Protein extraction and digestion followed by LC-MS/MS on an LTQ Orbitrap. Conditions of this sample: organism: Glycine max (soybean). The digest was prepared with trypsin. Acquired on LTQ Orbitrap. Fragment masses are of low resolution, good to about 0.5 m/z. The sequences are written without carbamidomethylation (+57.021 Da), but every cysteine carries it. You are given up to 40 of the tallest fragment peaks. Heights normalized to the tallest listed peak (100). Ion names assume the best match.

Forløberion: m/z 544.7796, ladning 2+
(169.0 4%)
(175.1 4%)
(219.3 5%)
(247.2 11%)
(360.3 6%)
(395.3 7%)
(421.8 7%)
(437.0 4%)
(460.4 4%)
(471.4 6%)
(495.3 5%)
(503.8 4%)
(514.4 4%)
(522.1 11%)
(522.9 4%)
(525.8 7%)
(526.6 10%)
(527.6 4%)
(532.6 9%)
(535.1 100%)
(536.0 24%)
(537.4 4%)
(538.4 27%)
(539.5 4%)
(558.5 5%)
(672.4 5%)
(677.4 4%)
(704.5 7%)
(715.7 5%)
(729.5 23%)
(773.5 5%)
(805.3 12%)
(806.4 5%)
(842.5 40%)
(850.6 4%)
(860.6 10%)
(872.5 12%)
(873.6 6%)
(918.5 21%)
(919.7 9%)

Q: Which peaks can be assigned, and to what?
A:
  175.1 y1
  395.3 y3
  558.5 y4
  672.4 y5
  729.5 y6
  842.5 y7
  421.8 y7++
  495.3 y8++
  247.2 b2
  360.3 b3
  514.4 b5-NH3
  677.4 b6-NH3
  219.3 a2

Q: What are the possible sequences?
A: VFLGNYYGR
Probability correct: 0.99

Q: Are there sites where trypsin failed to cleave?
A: There are none.